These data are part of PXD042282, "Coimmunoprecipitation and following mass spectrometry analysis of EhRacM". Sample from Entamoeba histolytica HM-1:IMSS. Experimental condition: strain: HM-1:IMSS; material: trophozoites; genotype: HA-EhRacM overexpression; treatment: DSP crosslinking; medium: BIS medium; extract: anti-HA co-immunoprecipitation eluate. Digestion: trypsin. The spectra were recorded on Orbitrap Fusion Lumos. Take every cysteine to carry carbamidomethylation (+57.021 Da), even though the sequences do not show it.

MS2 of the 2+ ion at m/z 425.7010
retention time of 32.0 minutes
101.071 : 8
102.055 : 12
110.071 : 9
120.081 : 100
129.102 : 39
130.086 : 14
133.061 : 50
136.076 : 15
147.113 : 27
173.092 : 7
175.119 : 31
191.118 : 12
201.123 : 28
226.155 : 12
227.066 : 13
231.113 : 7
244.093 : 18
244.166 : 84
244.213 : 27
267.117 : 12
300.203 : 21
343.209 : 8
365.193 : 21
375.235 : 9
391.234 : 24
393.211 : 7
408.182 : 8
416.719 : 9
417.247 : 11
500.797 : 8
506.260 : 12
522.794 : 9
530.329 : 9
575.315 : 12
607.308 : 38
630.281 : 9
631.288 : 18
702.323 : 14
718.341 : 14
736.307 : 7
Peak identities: 101.07 is Q immonium, 120.08 is F immonium, 129.10 is y1-H2O, 130.09 is y1-NH3, 147.11 is y1, 226.16 is y2-H2O, 227.07 is b2-NH3, 244.09 is b2, 244.17 is y2, 391.23 is y3, 506.26 is y4, 607.31 is y5, 718.34 is y6-NH3
Putative peptide: DQTDFPK
Match confidence: 99%
Molecular formula: C37H55N9O14
Precursor error: +0.7 ppm
Bonds covered: 5 of 6
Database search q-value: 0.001
Organism: Entamoeba histolytica
Precursor neutral mass: 849.387 Da